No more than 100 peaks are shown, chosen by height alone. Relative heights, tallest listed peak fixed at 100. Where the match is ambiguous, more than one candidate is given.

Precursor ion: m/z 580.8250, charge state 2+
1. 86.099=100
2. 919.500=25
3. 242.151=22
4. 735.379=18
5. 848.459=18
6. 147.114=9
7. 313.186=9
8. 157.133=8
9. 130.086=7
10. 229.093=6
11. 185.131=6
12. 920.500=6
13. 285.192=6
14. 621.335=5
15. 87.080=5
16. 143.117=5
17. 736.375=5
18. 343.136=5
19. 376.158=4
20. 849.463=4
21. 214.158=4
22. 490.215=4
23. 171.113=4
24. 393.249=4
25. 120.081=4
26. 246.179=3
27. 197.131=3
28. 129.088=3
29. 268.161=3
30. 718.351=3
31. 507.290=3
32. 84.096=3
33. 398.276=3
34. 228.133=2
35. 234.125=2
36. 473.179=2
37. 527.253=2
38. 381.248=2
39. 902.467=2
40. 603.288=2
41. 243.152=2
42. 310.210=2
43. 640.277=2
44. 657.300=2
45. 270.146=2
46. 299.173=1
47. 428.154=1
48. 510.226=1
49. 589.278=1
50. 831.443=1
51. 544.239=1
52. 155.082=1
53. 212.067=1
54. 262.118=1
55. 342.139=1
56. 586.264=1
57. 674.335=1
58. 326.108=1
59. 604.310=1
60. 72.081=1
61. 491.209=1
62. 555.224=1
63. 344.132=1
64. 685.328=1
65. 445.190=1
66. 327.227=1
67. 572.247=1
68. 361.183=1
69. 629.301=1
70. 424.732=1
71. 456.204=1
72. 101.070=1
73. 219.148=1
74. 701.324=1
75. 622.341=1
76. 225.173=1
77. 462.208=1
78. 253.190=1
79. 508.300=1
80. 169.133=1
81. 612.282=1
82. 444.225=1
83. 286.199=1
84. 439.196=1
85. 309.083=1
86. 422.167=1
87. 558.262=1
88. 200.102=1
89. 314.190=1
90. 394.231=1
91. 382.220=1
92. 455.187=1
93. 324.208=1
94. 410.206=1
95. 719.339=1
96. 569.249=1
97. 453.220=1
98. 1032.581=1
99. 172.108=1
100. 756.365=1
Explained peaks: 147.114 is y1; 246.179 is y2; 393.249 is y3; 507.290 is y4; 621.335 is y5; 735.379 is y6; 848.459 is y7; 424.732 is y7++; 919.500 is y8; 1032.581 is y9; 242.151 is b3; 313.186 is b4; 130.086 is y1-NH3; 604.310 is y5-NH3; 718.351 is y6-NH3; 831.443 is y7-NH3; 902.467 is y8-NH3; 101.070 is a2; 214.158 is a3; 285.192 is a4; 143.117 is int GI-CO; 157.133 is int IA-CO; 171.113 is int GI; 185.131 is int IA; 228.133 is int LN; 229.093 is int NN; 234.125 is int NF-CO; 262.118 is int NF; 299.173 is int ALN; 343.136 is int NNN; 361.183 is int NFV; 376.158 is int NNF; 72.081 is imm V; 86.099 is imm L/I; 120.081 is imm F; 243.152 is b3 iso1; 286.199 is a4 iso1; 314.190 is b4 iso1; 508.300 is y4 iso1; 622.341 is y5 iso1; 736.375 is y6 iso1; 849.463 is y7 iso1; 920.500 is y8 iso1
Shortlist:
1. AGIALNNNFVK - 99%
Modifications: none
Formula: C52H85N15O15
Error: +0.4 ppm
Bonds covered: 9 of 10
Taxon: Apis mellifera
Observed mass: 1159.635 Da

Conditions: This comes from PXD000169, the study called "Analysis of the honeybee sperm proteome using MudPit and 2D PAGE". Sample organism: Apis mellifera. The digesting enzyme was trypsin.